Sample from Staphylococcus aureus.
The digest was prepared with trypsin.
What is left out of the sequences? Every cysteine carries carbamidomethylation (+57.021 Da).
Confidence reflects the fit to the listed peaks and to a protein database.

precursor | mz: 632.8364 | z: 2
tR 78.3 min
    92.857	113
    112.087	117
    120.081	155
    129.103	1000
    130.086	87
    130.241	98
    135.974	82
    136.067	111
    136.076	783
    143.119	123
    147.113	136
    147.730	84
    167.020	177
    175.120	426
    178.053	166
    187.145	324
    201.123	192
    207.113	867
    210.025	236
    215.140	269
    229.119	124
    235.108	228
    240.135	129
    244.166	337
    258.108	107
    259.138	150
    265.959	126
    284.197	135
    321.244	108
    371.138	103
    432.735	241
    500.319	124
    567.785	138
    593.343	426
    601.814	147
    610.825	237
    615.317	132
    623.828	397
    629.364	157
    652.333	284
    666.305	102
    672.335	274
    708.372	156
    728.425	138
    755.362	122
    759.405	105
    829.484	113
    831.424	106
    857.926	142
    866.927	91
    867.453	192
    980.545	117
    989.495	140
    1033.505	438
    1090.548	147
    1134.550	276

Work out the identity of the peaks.
Imm-R-NH3 (112.087); Imm-F (120.081); y1 (175.120); a2 (187.145); b2 (215.140); a3 (244.166); y2-NH3 (259.138); y7^2 (432.735); y10-NH3^2 (567.785); y5 (593.343); p-H2O^2 (623.828); b6 (672.335); y6 (708.372); y9-NH3 (1033.505); b10 (1090.548); y10-NH3 (1134.550)

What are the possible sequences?
1. ITGERDGFLTR	99%